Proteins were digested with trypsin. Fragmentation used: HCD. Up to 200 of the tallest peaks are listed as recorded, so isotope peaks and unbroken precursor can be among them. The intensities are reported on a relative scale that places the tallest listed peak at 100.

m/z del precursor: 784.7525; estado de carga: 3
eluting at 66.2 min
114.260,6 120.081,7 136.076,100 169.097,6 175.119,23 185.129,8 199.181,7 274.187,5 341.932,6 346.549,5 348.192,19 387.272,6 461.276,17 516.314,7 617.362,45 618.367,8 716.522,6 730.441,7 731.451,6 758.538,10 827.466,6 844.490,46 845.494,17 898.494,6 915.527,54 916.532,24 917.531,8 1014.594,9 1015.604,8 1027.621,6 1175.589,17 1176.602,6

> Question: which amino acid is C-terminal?
That is arginine (R).

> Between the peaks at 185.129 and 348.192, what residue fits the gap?
The interval measures 163.063 and matches tyrosine (Y), residue mass 163.063.

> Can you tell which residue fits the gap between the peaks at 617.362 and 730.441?
Between the peaks lies a gap of 113.079, matching leucine or isoleucine (L/I), for which the residue mass is 113.084.

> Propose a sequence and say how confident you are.
LAYLLQQTDEYVANLTELVR 99%

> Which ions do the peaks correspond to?
y1 175.119, y2 274.187, y3 387.272, y4 516.314, y5 617.362, y6 730.441, y7 844.490, y8 915.527, y9 1014.594, b2 185.129, b3 348.192, b4 461.276, b10 1175.589, y7-NH3 827.466, y8-NH3 898.494, imm Y 136.076, y5 M+1 618.367, y6 M+1 731.451, y7 M+1 845.494, y8 M+1 916.532, y8 M+2 917.531, y9 M+1 1015.604, b10 M+1 1176.602

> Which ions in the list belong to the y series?
y1, y2, y3, y4, y5, y6, y7, y8 and y9.

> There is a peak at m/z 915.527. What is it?
It is y8 at m/z 915.527: the last 8 residues (ANLTELVR), charge 1+.

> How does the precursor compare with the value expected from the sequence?
The error is -0.7 ppm, given a calculated m/z of 784.7530.